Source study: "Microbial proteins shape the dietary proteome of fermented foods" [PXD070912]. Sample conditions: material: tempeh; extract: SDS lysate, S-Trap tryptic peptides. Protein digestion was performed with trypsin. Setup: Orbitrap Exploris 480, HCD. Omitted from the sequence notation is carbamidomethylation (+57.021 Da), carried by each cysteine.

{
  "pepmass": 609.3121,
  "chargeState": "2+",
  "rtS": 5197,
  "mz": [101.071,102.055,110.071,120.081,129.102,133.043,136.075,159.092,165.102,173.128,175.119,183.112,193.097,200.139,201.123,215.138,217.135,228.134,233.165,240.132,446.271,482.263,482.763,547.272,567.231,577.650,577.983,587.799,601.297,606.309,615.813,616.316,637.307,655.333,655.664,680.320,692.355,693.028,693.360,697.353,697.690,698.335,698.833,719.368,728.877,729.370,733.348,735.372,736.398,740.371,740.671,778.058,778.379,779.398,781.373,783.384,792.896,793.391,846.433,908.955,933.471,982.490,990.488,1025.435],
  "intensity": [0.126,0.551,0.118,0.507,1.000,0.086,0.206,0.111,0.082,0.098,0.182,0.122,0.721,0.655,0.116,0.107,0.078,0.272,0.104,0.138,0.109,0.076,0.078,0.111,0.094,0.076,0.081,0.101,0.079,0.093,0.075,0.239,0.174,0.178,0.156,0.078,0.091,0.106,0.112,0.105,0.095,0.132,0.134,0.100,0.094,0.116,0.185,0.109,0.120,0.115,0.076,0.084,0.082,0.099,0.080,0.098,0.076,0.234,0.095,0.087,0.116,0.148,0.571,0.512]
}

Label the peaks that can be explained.
| m/z | ion |
|---|---|
| 129.102 | y1-H2O |
| 159.092 | immonium W |
| 200.139 | a2 |
| 228.134 | b2 |
| 547.272 | y5 |
| 733.348 | y6 |
| 846.433 | y7 |
| 933.471 | y8 |
| 990.488 | y9 |

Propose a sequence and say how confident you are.
NLGSLWDDLGK, 99%

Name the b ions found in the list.
b2.